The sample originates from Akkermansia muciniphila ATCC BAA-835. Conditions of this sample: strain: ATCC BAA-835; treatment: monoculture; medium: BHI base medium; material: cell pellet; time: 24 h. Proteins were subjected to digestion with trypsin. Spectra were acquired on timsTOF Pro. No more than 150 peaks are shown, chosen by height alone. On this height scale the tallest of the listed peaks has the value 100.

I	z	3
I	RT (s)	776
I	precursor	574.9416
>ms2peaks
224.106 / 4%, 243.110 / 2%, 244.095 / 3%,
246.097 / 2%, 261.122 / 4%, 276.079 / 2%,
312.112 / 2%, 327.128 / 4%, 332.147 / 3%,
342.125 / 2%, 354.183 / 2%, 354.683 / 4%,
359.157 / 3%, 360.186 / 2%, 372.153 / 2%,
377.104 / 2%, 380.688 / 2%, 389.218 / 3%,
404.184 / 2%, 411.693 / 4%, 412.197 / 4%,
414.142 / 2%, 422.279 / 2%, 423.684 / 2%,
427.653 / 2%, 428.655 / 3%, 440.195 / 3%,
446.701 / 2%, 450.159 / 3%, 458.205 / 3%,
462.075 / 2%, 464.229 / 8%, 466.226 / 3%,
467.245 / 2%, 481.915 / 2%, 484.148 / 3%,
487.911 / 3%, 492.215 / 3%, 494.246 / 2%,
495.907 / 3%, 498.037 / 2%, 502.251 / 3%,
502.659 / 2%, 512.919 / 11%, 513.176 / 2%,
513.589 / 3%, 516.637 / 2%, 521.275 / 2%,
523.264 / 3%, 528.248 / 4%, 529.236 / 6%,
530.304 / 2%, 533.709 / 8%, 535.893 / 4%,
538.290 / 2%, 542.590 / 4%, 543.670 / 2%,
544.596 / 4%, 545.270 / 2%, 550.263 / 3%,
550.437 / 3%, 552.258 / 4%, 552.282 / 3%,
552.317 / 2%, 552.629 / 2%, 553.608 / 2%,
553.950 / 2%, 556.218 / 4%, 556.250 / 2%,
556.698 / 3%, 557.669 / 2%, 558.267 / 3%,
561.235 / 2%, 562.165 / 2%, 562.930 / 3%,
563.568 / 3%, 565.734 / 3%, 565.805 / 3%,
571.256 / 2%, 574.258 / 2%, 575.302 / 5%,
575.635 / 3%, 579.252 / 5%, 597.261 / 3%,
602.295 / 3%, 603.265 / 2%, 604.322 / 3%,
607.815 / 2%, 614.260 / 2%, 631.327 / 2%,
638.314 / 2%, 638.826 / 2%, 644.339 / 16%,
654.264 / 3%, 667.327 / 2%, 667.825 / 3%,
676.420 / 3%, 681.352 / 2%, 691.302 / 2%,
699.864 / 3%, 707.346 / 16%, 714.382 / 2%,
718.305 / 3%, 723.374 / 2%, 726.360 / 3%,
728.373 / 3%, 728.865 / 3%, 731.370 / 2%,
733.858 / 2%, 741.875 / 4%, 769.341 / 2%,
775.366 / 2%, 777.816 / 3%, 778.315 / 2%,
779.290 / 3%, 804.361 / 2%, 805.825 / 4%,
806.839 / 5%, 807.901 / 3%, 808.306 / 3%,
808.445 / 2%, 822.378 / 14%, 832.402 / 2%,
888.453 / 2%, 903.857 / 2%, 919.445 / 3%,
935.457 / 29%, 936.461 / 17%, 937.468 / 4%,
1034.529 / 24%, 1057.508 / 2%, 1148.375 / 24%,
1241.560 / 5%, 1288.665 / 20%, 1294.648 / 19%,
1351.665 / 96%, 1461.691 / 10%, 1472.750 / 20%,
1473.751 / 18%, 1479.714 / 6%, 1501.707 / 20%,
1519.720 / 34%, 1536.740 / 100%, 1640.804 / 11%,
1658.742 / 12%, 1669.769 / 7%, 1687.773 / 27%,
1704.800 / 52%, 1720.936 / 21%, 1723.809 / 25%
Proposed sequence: GEGQGM[+15.9949]LVLDKDMSAR (99%)
Modifications: oxidation on M6
Calculated monoisotopic mass: 1721.8077 Da
Precursor mass error: -2.7 ppm
Matched intensity: 48%
Bond coverage: 10 of 15
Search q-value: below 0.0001
Source protein: Ferritin (Amuc_1703, B2UM77)
Observed mass: 1721.803 Da
Order taken from the database: G1-E2, M6-L7, M13-R16
Ions assigned: y14+ at 1536.74 | y12+ at 1351.67 | y14-NH3+ at 1519.72 | y8+ at 935.46 | y9+ at 1034.53 | y14-CH4SO+ at 1472.75 | y11+ at 1294.65 | y14-CH4SO+ M+1 at 1473.75 | y8+ M+1 at 936.46 | y6+ at 707.35 | y7+ at 822.38 | y14+++ at 512.92 | y13-H2O+ at 1461.69 | y4+ at 464.23 | y13+ at 1479.71 | y5+ at 579.25 | b12-H2O+ at 1241.56 | y7++ at 411.69 | y8+ M+2 at 937.47 | y7++ M+1 at 412.20 | y4-NH3++ at 224.11 | b3+ at 244.10 | internal DKD at 359.16 | y10-NH3++ at 565.81 | y12-NH3++ at 667.83 | internal GQG at 243.11 | prec-CH4SO+++ at 553.61 | y6++ at 354.18 | y5-H2O+ at 561.24 | b4+ at 372.15 | y11-H2O++ at 638.83 | y12-H2O++ at 667.33 | y13-H2O++ at 731.37 | y7-H2O+ at 804.36